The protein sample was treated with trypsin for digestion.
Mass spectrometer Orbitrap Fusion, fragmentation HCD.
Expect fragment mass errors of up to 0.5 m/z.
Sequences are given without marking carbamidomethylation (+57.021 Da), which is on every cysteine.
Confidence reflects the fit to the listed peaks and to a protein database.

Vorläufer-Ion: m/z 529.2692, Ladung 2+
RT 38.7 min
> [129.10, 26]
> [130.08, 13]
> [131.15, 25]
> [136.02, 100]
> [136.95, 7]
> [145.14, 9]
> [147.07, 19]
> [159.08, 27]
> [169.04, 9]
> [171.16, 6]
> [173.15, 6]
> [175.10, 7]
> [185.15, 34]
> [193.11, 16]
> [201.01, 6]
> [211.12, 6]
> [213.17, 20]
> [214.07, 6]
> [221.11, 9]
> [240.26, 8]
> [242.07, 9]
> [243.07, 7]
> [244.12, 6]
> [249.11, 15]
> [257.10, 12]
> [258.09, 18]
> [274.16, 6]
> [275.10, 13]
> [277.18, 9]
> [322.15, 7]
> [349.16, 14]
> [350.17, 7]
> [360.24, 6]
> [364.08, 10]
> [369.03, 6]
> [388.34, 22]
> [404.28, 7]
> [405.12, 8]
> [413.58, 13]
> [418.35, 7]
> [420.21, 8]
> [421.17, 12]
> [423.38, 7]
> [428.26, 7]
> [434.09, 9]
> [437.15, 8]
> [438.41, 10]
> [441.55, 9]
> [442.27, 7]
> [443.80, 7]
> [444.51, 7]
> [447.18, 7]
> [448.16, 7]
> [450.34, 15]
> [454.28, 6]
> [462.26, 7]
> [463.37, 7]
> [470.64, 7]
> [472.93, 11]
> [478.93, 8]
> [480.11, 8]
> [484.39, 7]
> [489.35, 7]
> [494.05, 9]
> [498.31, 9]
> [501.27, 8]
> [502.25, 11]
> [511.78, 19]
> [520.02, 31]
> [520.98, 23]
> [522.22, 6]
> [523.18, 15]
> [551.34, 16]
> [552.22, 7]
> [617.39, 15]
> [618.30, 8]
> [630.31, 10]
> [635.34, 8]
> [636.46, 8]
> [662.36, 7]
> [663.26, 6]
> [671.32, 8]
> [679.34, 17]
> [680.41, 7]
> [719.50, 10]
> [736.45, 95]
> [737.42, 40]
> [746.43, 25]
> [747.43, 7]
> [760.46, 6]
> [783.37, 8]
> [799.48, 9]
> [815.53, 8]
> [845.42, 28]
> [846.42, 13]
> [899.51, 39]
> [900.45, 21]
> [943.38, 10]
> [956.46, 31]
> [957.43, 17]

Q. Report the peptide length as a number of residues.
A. The peptide has 9 residues.

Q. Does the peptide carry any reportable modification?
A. No modifications to list.

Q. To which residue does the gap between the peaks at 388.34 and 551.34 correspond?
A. The gap equals 163.00 and corresponds to tyrosine (Y), which has a residue mass of 163.06.

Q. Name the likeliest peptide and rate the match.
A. TGYGQYLQK (0.99)

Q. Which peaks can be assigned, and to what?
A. [(136.02, "immonium Y"), (736.45, "y6"), (737.42, "y6 M+1"), (899.51, "y7"), (956.46, "y8"), (520.02, "precursor-H2O++"), (159.08, "b2"), (129.10, "y1-H2O"), (131.15, "a2"), (388.34, "y3"), (900.45, "y7 M+1"), (147.07, "y1"), (957.43, "y8 M+1"), (679.34, "y5"), (551.34, "y4"), (450.34, "y7++"), (275.10, "y2"), (478.93, "y8++"), (783.37, "b7"), (552.22, "y4 M+1"), (322.15, "b3"), (680.41, "y5 M+1"), (662.36, "y5-NH3")]

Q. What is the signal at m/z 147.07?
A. m/z 147.07 = y1; the last residue (K), charge 1+.

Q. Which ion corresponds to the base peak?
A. m/z 136.02 is assigned as immonium Y, that is, the immonium ion of tyrosine.

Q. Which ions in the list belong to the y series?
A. y1, y2, y3, y4, y5, y6, y7 and y8.

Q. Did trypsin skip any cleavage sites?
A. There are none.